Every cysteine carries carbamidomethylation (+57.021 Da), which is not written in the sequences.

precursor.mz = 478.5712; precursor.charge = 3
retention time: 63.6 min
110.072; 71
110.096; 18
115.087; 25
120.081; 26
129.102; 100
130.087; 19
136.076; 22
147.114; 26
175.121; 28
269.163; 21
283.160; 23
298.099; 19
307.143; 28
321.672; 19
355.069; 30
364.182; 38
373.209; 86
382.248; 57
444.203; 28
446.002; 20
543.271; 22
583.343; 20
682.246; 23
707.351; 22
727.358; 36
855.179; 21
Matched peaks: 147.114 (y1), 307.143 (y2), 444.203 (y3), 543.271 (y4), 727.358 (y6), 364.182 (y6(2+)), 707.351 (b6), 129.102 (y1-18), 130.087 (y1-17), 269.163 (b3-98), 382.248 (b4-98), 298.099 (int HC), 110.072 (immonium H)
Leading candidate: KAS[+79.9663]IINPSVHCK
Conf.: near certain
Elemental formula: C58H101N18O20PS; Precursor mass error: +1.4 ppm; Intensity explained: 57%; Organism: Caenorhabditis elegans

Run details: The sample was sourced from Caenorhabditis elegans. The protein sample was treated with trypsin for digestion. Acquired on Q Exactive HF with HCD.